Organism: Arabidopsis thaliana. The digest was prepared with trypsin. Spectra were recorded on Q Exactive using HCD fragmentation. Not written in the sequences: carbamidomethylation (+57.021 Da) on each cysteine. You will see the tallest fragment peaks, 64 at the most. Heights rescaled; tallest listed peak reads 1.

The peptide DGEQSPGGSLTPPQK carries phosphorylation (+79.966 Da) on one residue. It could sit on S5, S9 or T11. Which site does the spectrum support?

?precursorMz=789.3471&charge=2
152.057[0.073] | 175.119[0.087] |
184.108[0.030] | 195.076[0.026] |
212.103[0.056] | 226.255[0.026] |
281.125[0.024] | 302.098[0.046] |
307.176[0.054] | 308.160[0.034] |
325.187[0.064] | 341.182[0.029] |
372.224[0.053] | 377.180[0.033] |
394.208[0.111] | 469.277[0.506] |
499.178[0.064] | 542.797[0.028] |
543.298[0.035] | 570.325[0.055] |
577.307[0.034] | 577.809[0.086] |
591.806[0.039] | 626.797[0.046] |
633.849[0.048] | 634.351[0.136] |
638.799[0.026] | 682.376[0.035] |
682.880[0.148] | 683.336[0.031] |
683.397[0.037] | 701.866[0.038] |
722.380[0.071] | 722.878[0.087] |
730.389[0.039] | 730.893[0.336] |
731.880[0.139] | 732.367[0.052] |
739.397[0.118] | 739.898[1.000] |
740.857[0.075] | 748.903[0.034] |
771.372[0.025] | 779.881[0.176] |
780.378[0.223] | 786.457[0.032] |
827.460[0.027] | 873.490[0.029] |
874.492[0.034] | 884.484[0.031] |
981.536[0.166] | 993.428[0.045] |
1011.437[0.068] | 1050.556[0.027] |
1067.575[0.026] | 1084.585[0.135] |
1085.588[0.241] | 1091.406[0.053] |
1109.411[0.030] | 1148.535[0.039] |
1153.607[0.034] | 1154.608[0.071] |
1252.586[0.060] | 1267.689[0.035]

The modification is assigned to S5: DGEQS[Phospho]PGGSLTPPQK. Localization to S5 is in line with y8 at 827.460, y9 at 884.484 and y10 at 981.536; localization to S9 is not. The signal assigned to y5 at 570.325, y9 at 884.484 and y10 at 981.536 is compatible with S5 and not with T11.

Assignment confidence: 0.99
Ions assigned: internal-PGG = 212.103; b3 = 302.098; y3 = 372.224; y4 = 469.277; b5-H3PO4 = 499.178; y5 = 570.325; y12++ = 638.799; y8 = 827.460; y9 = 884.484; y10 = 981.536; b11-H3PO4 = 1011.437; y11-H3PO4 = 1050.556; b11-H2O = 1091.406; b11 = 1109.411; y11 = 1148.535